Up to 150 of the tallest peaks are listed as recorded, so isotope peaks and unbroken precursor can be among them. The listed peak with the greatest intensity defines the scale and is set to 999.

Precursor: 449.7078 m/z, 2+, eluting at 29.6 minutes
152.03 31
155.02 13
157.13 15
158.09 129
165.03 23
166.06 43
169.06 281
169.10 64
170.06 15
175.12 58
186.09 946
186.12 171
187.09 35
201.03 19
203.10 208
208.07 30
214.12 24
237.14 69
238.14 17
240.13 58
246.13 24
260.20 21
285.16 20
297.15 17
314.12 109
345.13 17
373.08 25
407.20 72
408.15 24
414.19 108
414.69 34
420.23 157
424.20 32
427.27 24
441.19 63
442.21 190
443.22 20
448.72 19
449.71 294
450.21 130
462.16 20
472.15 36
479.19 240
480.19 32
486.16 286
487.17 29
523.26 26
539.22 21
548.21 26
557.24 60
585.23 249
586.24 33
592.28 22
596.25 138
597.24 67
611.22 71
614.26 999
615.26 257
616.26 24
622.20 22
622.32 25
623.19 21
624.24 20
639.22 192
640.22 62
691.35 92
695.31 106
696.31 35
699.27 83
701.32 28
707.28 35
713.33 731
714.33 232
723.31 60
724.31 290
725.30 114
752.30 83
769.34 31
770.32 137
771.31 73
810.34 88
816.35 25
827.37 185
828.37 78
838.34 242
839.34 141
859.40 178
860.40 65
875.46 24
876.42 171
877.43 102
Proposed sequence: ANVGDC[Carbamidomethyl]IK + a sodium ion in place of a proton (+21.982 Da) (site open) (weak, 45%); else ANVGDC[Carbamidomethyl]LK and a sodium ion in place of a proton (+21.982 Da), position not fixed by the fragments (weak, 45%)
Interpreted peaks for the first candidate: 158.09: a2, 169.06: b2-NH3, 170.06: b2-NH3 M+1, 186.09: b2, 186.12: NV-CO internal, 187.09: b2 M+1, 214.12: NV internal, 260.20: y2, 285.16: b3, 408.15: NVGD[Cation:Na] internal, 414.19: y7++, 414.69: y7++ M+1, 420.23: y3, 441.19: precursor-NH3++, 449.71: precursor++, 450.21: precursor++ M+1, 462.16: b5-NH3, 479.19: b5, 480.19: b5 M+1, 539.22: y4-H2O, 557.24: y4, 596.25: y5-H2O, 611.22: a6, 614.26: y5, 615.26: y5 M+1, 616.26: y5 M+2, 622.20: b6-NH3, 639.22: b6, 640.22: b6 M+1, 695.31: y6-H2O, 696.31: y6-H2O M+1, 713.33: y6, 714.33: y6 M+1, 724.31: a7, 752.30: b7, 810.34: y7-NH3, 827.37: y7, 828.37: y7 M+1

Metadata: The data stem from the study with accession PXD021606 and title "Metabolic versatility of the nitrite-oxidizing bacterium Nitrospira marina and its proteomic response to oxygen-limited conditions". Organism of origin: Nitrospira marina Nb-295. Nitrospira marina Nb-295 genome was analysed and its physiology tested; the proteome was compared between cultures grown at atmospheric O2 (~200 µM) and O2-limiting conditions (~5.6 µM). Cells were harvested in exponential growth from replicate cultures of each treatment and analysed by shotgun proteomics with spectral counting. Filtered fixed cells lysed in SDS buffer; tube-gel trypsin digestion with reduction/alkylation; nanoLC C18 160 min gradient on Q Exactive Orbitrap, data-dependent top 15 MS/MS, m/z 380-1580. Sample conditions: strain: Nb-295; material: cells. enzyme=trypsin. Mass spectrometer used: Q Exactive.